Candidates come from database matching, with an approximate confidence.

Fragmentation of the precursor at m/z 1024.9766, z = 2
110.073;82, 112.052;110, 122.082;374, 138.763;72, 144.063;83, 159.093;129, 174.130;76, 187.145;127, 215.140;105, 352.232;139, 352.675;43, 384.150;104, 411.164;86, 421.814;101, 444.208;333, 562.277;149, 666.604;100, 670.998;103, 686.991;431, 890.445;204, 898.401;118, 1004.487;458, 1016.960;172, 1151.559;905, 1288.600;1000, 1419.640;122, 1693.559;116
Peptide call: TLNDWMHFNTNILNCGR (secure, 99%)
Modifications: none
Chemical formula: C88H133N27O26S2
Explained intensity: 64%
Cleavages seen: 8 of 16
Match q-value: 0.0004
Fragment matches: H immonium 110.073; W immonium 159.093; a2 187.145; b2 215.140; b4 444.208; y5 562.277; y8 890.445; b7 898.401; y9 1004.487; y10 1151.559; y11 1288.600; y12 1419.640

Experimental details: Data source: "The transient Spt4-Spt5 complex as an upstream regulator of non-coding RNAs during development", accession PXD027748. In terms of species, the sample is from Paramecium tetraurelia. Experimental condition: material: whole-cell extract; time: beginning of sexual cycle (meiosis); medium: WGP medium, then starved; extract: anti-FLAG immunoprecipitate. Proteolytic enzyme: trypsin. The instrument used was Q Exactive.